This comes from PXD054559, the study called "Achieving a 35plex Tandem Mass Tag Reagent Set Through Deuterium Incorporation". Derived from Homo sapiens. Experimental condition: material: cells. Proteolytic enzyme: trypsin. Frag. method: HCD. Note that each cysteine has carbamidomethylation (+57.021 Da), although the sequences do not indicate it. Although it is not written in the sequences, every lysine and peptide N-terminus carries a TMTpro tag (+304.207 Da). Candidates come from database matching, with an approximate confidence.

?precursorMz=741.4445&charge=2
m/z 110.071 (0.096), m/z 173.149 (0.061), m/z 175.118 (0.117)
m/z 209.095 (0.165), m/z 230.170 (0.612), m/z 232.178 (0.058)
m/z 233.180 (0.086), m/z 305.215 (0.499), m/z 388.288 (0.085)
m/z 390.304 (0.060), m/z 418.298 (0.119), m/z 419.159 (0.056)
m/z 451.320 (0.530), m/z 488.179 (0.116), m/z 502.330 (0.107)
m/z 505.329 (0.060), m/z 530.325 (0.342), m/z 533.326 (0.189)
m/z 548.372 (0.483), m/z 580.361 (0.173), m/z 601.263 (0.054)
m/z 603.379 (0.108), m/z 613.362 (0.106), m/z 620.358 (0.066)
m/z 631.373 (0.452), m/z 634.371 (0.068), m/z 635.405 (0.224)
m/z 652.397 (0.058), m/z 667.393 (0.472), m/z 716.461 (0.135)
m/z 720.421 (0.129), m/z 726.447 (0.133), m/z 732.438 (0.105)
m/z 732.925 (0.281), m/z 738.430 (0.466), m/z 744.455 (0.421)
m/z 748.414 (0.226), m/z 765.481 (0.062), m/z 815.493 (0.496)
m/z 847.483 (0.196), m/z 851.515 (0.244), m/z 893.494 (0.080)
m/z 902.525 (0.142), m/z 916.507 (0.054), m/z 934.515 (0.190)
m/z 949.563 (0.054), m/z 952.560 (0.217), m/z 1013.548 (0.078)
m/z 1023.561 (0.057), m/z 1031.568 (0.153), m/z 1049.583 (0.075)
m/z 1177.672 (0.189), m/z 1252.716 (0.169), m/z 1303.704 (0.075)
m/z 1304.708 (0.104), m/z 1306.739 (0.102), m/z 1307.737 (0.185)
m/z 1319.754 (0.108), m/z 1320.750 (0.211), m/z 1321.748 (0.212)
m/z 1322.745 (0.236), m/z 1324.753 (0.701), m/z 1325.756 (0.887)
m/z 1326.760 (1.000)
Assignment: LDSQVSPK, likely; alternatively IDSNISPK, unlikely
Peak labels for the leading candidate: 451.32 -> y1, 548.37 -> y2, 635.41 -> y3, 949.56 -> y6, 418.30 -> b1, 533.33 -> b2, 620.36 -> b3, 748.41 -> b4, 847.48 -> b5, 934.52 -> b6, 1031.57 -> b7, 716.46 -> y4-H2O, 916.51 -> b6-H2O, 390.30 -> a1, 505.33 -> a2, 720.42 -> a4, 732.44 -> prec-H2O++, 732.93 -> prec-NH3++, 305.22 -> cleaved tag
Probably co-isolated: PQTLASEK (2+), giving 530.33 -> b2, 580.36 -> y2, 631.37 -> b3, 667.39 -> y3, 738.43 -> y4, 744.46 -> b4, 815.49 -> b5, 851.52 -> y5, 902.53 -> b6, 952.56 -> y6